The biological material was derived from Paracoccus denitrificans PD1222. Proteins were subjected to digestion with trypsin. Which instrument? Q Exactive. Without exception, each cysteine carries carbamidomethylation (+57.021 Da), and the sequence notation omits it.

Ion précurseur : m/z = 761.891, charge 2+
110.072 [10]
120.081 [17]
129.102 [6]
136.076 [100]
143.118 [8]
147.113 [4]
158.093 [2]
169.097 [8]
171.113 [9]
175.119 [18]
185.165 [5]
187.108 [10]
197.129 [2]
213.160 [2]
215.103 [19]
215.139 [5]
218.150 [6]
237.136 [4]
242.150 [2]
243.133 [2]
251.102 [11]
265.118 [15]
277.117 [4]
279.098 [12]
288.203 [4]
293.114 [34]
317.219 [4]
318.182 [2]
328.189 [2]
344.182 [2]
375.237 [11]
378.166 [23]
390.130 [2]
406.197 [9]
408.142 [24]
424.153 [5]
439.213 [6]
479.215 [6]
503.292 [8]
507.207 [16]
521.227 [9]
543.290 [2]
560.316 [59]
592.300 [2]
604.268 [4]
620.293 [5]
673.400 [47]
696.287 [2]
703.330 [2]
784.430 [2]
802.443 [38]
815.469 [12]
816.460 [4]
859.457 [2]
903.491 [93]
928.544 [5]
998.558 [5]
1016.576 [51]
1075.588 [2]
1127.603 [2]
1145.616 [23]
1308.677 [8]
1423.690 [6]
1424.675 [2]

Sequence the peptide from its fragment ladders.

The precursor at m/z 761.891 with charge 2+ has a neutral mass of 1521.767 Da.

Series: y; read from: C-terminus; start: water plus a proton (19.018):
y1 175.119: +156.101 = R
y2 288.203: +113.084 = L/I
y3 375.237: +87.034 = S
y4 503.292: +128.055 = Q
y5 560.316: +57.024 = G
y6 673.400: +113.084 = L/I
y7 802.443: +129.043 = E
y8 903.491: +101.048 = T
y9 1016.576: +113.085 = L/I
y10 1145.616: +129.040 = E
y11 1308.677: +163.061 = Y
Delta (MH+ - last y): 214.10 = tentatively D + V, order unknown

The b series goes from the N-terminus, and its starting value is a proton (1.007):
b2 215.103: +214.096 = tentatively D + V, order unknown
b3 378.166: +163.063 = Y
b4 507.207: +129.041 = E
b5 620.293: +113.086 = L/I

Putting the steps together: <gap 214.096>YELTELGQSLR. This is not a full sequence. Read L as L or I.

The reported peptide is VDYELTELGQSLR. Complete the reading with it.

- VD: calculated 214.095, observed 214.096
Calculated mass 1521.767 Da; observed 1521.767 Da.

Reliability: secure
Marked peaks: imm. Y at 136.076 | y8 at 903.491 | y5 at 560.316 | y9 at 1016.576 | y6 at 673.400 | y7 at 802.443 | YE internal at 293.114 | DYE internal at 408.142 | y10 at 1145.616 | b3 at 378.166 | b2 at 215.103 | y1 at 175.119 | b4 at 507.207 | YE-CO internal at 265.118 | DY internal at 279.098 | DY-CO internal at 251.102 | y3 at 375.237 | a2 at 187.108 | LG internal at 171.113 | DYEL internal at 521.227 | YEL internal at 406.197 | LG-CO internal at 143.118 | y4 at 503.292 | y11 at 1308.677 | a4 at 479.215 | LT internal at 215.139 | y9-H2O at 998.558 | b5 at 620.293 | y2 at 288.203 | b6-H2O at 703.330 | LT-H2O internal at 197.129 | ELT internal at 344.182 | y7-H2O at 784.430 | y10-H2O at 1127.603 | y5-NH3 at 543.290 | a5 at 592.300 | EL internal at 243.133 | y1-NH3 at 158.093 | DYE-H2O internal at 390.130